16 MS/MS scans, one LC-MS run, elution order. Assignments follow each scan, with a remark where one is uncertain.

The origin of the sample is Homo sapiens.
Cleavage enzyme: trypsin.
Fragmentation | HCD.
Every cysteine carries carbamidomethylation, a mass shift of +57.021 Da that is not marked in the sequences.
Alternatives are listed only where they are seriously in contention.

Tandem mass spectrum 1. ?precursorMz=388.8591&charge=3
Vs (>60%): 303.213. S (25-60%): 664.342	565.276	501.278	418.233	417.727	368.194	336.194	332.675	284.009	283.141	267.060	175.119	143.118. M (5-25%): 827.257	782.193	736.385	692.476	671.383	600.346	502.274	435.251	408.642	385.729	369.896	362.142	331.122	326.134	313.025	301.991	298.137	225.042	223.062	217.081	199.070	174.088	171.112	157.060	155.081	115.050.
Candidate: NSEVAVM(+15.99)DKR, probability 99%
Fragment matches: int(VA-CO) 143.12 | int(VA) 171.11 | a2 174.09 | y1 175.12 | int(SE-H2O) 199.07 | int(SE) 217.08 | y4++ 283.14 | y2 303.21 | b3 331.12 | y5++ 332.68 | y6-CH4SO++ 336.19 | y6++ 368.19 | y7-CH4SO++ 385.73 | y7++ 417.73 | y4-CH4SO 501.28 | y4 565.28 | y5-CH4SO 600.35 | y5 664.34 | y6-CH4SO 671.38

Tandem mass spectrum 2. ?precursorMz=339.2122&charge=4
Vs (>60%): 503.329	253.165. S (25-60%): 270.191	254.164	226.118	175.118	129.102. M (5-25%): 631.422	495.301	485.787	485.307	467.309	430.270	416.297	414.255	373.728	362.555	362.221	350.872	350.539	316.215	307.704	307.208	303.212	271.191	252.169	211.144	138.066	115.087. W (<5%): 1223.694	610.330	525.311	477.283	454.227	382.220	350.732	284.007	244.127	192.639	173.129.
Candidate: LRPQIDKSIKR, probability 99%
Fragment matches: y1 175.12 | y5+++ 211.14 | int(PQ) 226.12 | int(DK) 244.13 | y4++ 252.17 | b2-NH3 253.17 | b2 270.19 | y2 303.21 | y5-H2O++ 307.21 | y5-NH3++ 307.70 | y5++ 316.22 | y9+++ 362.22 | y9+++ isotope 362.56 | y6++ 373.73 | int(RPQ) 382.22 | y10+++ 414.26 | y3 416.30 | y7++ 430.27 | int(PQID) 454.23 | a4 467.31 | y8-NH3++ 485.79 | b4 495.30 | y4 503.33 | y5 631.42

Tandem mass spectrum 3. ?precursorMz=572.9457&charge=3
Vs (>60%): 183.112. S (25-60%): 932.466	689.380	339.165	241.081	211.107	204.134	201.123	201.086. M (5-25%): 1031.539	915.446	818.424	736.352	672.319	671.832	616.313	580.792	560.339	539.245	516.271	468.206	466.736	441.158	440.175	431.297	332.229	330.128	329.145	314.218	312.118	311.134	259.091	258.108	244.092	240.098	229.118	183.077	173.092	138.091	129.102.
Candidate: EVQEAQ(+0.98)VNEEEVKGK, probability 99%
Fragment matches: y1-H2O 129.10 | int(EA-CO) 173.09 | int(EA-H2O) 183.08 | int(EA) 201.09 | a2 201.12 | y2 204.13 | b2-H2O 211.11 | b2 229.12 | int(QE-H2O) 240.10 | int(EE-H2O) 241.08 | int(NE) 244.09 | int(QE) 258.11 | int(EE) 259.09 | int(QEA-H2O) 311.13 | int(EAQ(+0.98)-H2O) 312.12 | y3-H2O 314.22 | int(QEA) 329.15 | int(EAQ(+0.98)) 330.13 | y3 332.23 | b3-H2O 339.17 | y4 431.30 | y8++ 466.74 | b4-H2O 468.21 | y9++ 516.27 | b5-H2O 539.25 | y5 560.34 | y10++ 580.79 | y11++ 616.31 | y12-H2O++ 671.83 | y12-NH3++ 672.32 | y6 689.38 | y13-NH3++ 736.35 | y7 818.42 | y8-NH3 915.45 | y8 932.47 | y9 1031.54

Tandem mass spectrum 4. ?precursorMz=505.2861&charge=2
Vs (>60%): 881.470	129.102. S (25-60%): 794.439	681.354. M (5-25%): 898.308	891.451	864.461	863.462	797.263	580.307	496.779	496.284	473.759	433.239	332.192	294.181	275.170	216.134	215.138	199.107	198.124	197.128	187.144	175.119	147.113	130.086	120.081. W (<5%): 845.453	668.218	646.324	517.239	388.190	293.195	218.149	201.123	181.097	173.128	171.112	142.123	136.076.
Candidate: KSLTFTGGAK, probability 99%
Fragment matches: imm(F) 120.08 | y1-H2O 129.10 | y1-NH3 130.09 | y1 147.11 | int(LT-CO) 187.14 | int(LT-H2O) 197.13 | b2-H2O 198.12 | b2-NH3 199.11 | y2-NH3 201.12 | int(LT) 215.14 | b2 216.13 | y2 218.15 | y3 275.17 | y4 332.19 | y5 433.24 | precursor-H2O++ 496.28 | y6 580.31 | y7 681.35 | y8 794.44 | b9-H2O 845.45 | b9 863.46 | b9 isotope 864.46 | y9 881.47

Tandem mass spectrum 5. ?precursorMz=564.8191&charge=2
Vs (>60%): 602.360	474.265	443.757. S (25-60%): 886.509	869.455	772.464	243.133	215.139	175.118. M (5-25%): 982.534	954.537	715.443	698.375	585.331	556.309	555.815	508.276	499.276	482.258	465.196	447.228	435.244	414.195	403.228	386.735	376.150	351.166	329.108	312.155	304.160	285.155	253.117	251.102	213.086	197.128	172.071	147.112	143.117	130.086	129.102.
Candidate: LENGIKAVER, probability 99%
Fragment matches: int(NG) 172.07 | y1 175.12 | a2 215.14 | b2 243.13 | int(NGI) 285.16 | y2 304.16 | y7++ 386.74 | y3 403.23 | b4 414.20 | y8-NH3++ 435.24 | y8++ 443.76 | y4 474.27 | y9-H2O++ 499.28 | y9++ 508.28 | precursor-H2O++ 555.82 | precursor-NH3++ 556.31 | y5-NH3 585.33 | y5 602.36 | y6 715.44 | y7 772.46 | y8 886.51

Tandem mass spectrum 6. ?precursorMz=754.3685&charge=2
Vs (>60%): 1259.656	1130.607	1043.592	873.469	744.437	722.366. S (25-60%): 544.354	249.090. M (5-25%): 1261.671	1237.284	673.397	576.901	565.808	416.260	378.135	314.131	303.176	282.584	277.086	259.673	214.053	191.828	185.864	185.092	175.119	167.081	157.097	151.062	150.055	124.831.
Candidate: TM(+15.99)ESGLEAEKLQR, probability 99%
Fragment matches: y1 175.12 | b2-CH4SO 185.09 | b2 249.09 | int(M(+15.99)E) 277.09 | y2 303.18 | b3-CH4SO 314.13 | b3 378.14 | y3 416.26 | y4 544.35 | y10++ 565.81 | y5 673.40 | y6 744.44 | y7 873.47 | y9 1043.59 | y10 1130.61 | y11 1259.66

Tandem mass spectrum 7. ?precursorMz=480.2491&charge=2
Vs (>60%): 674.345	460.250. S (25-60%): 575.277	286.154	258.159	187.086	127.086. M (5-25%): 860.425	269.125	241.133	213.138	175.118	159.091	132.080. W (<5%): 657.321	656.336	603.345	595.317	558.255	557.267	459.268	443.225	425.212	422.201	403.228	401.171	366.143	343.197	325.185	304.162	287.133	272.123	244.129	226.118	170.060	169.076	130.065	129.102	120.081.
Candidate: VWVDGVQ(+0.98)R, probability 99%
Fragment matches: imm(W) 159.09 | y1 175.12 | a2 258.16 | int(VDG) 272.12 | b2 286.15 | y2-NH3 287.13 | y2 304.16 | y3 403.23 | y7-NH3++ 422.20 | y4-NH3 443.23 | y4 460.25 | b5 557.27 | y5-NH3 558.26 | y5 575.28 | b6 656.34 | y6-NH3 657.32 | y6 674.35 | y7 860.43

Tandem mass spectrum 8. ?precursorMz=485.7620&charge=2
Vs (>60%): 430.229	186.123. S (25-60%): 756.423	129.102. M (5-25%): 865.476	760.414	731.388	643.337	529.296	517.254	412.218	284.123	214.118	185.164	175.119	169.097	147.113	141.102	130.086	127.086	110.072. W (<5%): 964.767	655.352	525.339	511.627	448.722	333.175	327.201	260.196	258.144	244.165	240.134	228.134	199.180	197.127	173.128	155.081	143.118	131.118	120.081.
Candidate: N(+0.98)VINVPGEK, probability 95%
Fragment matches: y1-H2O 129.10 | y1-NH3 130.09 | y1 147.11 | y2-H2O 258.14 | int(PGE) 284.12 | int(VIN) 327.20 | y3 333.18 | y4-H2O 412.22 | y4 430.23 | y5 529.30 | y6 643.34 | y7 756.42

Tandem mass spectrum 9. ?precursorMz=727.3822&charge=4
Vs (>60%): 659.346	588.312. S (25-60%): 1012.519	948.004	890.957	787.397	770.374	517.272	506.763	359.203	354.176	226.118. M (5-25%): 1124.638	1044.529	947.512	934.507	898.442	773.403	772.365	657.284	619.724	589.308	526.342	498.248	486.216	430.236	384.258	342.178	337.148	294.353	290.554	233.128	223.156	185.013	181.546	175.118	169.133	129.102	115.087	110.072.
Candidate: KAALQQKENLPVSSDGNLPQQAASAPSR selected as M+1, probability 90%
Fragment matches: y1 175.12 | int(PQ) 226.12 | y3-NH3 342.18 | int(PQQ) 354.18 | y3 359.20 | b4 384.26 | y4 430.24 | int(PVSSD) 486.22 | y10-NH3++ 498.25 | y10++ 506.76 | y5 517.27 | y6 588.31 | y7 659.35 | y8-NH3 770.37 | b22+++ 773.40 | y8 787.40 | b17++ 890.96 | y9-NH3 898.44 | b18++ 947.51 | y10 1012.52 | b10 1124.64

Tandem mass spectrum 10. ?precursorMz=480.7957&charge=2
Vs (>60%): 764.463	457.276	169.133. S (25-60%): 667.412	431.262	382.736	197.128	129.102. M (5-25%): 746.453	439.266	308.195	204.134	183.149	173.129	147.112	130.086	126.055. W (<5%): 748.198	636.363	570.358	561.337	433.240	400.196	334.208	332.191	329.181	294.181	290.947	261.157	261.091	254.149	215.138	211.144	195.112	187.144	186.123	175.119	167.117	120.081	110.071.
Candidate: VPPPIPGVGK, probability 99%
Fragment matches: y1-H2O 129.10 | y1-NH3 130.09 | y1 147.11 | int(PP-CO) 167.12 | a2 169.13 | int(PI-CO) 183.15 | y2-H2O 186.12 | int(PP) 195.11 | b2 197.13 | y2 204.13 | int(PI) 211.14 | int(PGV) 254.15 | b3 294.18 | int(PPI) 308.20 | y7++ 334.21 | y8++ 382.74 | y9++ 431.26 | y5 457.28 | int(PPIPGV) 561.34 | y6 570.36 | y7 667.41 | y8 764.46

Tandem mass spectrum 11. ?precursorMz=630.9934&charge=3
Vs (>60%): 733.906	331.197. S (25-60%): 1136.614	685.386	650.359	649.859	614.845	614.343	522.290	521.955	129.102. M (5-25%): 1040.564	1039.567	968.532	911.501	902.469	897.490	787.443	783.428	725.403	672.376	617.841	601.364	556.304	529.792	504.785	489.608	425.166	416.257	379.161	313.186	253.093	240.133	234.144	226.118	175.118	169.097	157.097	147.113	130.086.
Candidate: (-17.03)-QESPPAAAVRPFTPQPSK, probability 90%
Fragment matches: y1-H2O 129.10 | y1-NH3 130.09 | y1 147.11 | y3-H2O++ 157.10 | int(PA) 169.10 | int(PQ) 226.12 | y2 234.14 | int(PAA) 240.13 | y3-H2O 313.19 | y3 331.20 | b4 425.17 | y15+++ 521.96 | y15+++ isotope 522.29 | y5 556.30 | y11++ 614.34 | y11++ isotope 614.85 | y12++ 649.86 | y12++ isotope 650.36 | y13++ 685.39 | y14++ 733.91 | y9-H2O 1039.57 | y9-H2O isotope 1040.56

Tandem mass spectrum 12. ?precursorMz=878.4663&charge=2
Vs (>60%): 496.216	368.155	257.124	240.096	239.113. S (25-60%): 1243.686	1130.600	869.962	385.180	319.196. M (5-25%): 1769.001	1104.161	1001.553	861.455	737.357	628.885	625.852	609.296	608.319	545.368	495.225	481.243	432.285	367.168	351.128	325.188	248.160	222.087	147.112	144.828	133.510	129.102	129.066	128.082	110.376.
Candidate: QQQQIEAQQQ(+0.98)LLATK, probability 35%; else QQQQIEAQ(+0.98)QQLLATK, probability 35%; else QQQQIEAQQ(+0.98)QLLATK, probability 30%
The peaks do not settle the modification site.
Fragment matches for the leading candidate: y1-H2O 129.10 | y1 147.11 | b2-H2O 239.11 | b2-NH3 240.10 | y2 248.16 | b2 257.12 | y3 319.20 | b3-H2O 367.17 | b3-NH3 368.16 | b3 385.18 | y4 432.29 | b4-H2O 495.23 | b4-NH3 496.22 | y5 545.37 | b5-H2O 608.32 | b5-NH3 609.30 | b6-H2O 737.36 | y9 1001.55 | y10 1130.60 | y11 1243.69

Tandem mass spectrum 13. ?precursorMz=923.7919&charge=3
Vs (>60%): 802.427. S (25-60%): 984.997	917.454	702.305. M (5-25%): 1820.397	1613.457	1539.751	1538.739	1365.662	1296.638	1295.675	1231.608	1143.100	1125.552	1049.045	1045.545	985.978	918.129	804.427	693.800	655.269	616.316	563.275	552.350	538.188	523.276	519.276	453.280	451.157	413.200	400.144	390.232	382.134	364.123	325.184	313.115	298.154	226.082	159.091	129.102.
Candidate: (-17.03)-QNSSSSVKPVQVAGADWKDPSVEGSVK, probability 99%
Fragment matches: y1-H2O 129.10 | imm(W) 159.09 | b2 226.08 | b3 313.12 | int(PVQ) 325.18 | b4-H2O 382.13 | y4 390.23 | b4 400.14 | int(PSVE) 413.20 | int(KPVQ) 453.28 | y5 519.28 | y10++ 523.28 | b11++ 563.28 | y11++ 616.32 | b7-H2O 655.27 | y8 802.43 | y9 917.45 | precursor-NH3+++ 918.13 | y19++ 985.00 | y10 1045.55 | y20++ 1049.05 | b11 1125.55 | y11 1231.61 | b13 1295.68 | b16 1538.74 | b16 isotope 1539.75

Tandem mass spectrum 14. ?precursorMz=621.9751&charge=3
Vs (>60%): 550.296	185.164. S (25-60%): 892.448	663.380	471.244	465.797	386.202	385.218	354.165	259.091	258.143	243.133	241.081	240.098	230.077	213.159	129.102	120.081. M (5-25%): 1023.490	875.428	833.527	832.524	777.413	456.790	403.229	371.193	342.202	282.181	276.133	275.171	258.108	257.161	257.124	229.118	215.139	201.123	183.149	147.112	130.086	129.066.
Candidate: LVEEIEQMN(+0.98)NLFQQK, probability 65%; else LVEEIEQMNN(+0.98)LFQQK, probability 35%
The peaks do not settle the modification site.
Fragment matches for the leading candidate: imm(F) 120.08 | y1-H2O 129.10 | y1-NH3 130.09 | y1 147.11 | a2 185.16 | int(VE-CO) 201.12 | b2 213.16 | int(EI-CO) 215.14 | int(VE) 229.12 | int(N(+0.98)N) 230.08 | int(EQ-H2O) 240.10 | int(EE-H2O) 241.08 | int(EI) 243.13 | int(QQ) 257.12 | y2-H2O 257.16 | int(EQ) 258.11 | y2-NH3 258.14 | int(EE) 259.09 | y2 275.17 | int(FQ) 276.13 | b3 342.20 | int(IEQ) 371.19 | y3-H2O 385.22 | y3-NH3 386.20 | y3 403.23 | b4 471.24 | y4 550.30 | y5 663.38 | y7-NH3 875.43 | y7 892.45 | y8 1023.49

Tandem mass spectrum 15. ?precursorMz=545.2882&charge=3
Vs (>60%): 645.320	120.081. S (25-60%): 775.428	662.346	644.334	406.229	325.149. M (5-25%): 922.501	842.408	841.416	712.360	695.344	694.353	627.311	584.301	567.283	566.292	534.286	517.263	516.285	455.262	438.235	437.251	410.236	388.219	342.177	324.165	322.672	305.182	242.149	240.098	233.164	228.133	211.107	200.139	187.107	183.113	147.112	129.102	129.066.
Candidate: QVNLQ(+0.98)QFIQQTGTK, probability 90%; else QVNLQQ(+0.98)FIQQTGTK, probability 10%
The peaks do not settle the modification site.
Fragment matches for the leading candidate: imm(F) 120.08 | y1-H2O 129.10 | y1 147.11 | a2 200.14 | b2-NH3 211.11 | b2 228.13 | int(IQ) 242.15 | y3 305.18 | y6-H2O++ 322.67 | b3-H2O 324.17 | b3-NH3 325.15 | b3 342.18 | y7++ 388.22 | y4 406.23 | b4-H2O 437.25 | b4-NH3 438.24 | b4 455.26 | y5-NH3 517.26 | y5 534.29 | b5-H2O 566.29 | b5 584.30 | y6-H2O 644.33 | y6-NH3 645.32 | y6 662.35 | b6-H2O 694.35 | b6 712.36 | y7 775.43 | b7-H2O 841.42 | b7-NH3 842.41 | y8 922.50

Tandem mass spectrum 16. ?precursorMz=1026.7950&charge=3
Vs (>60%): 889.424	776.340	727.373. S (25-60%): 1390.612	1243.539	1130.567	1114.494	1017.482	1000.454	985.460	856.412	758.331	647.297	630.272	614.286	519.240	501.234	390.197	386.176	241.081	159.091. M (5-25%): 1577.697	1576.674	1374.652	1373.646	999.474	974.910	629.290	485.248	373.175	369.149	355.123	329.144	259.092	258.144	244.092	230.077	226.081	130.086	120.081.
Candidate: RNDVEIEEEEFWENELQIEQENEK, probability 99%
Fragment matches: imm(F) 120.08 | y1-NH3 130.09 | imm(W) 159.09 | int(EN-H2O) 226.08 | int(ND) 230.08 | int(EE-H2O) 241.08 | int(EN) 244.09 | y2-H2O 258.14 | int(EE) 259.09 | int(NDV) 329.14 | b3-NH3 369.15 | y3-NH3 373.18 | b3 386.18 | y3 390.20 | b4 485.25 | y4-H2O 501.23 | y4 519.24 | b5 614.29 | y5-H2O 629.29 | y5-NH3 630.27 | y5 647.30 | b6 727.37 | y6-H2O 758.33 | y6 776.34 | b7 856.41 | y7 889.42 | b15++ 974.91 | b8 985.46 | y8-H2O 999.47 | y8-NH3 1000.45 | y8 1017.48 | b9 1114.49 | y9 1130.57 | b10 1243.54 | y11 1373.65 | y11 isotope 1374.65 | b11 1390.61 | b12 1576.67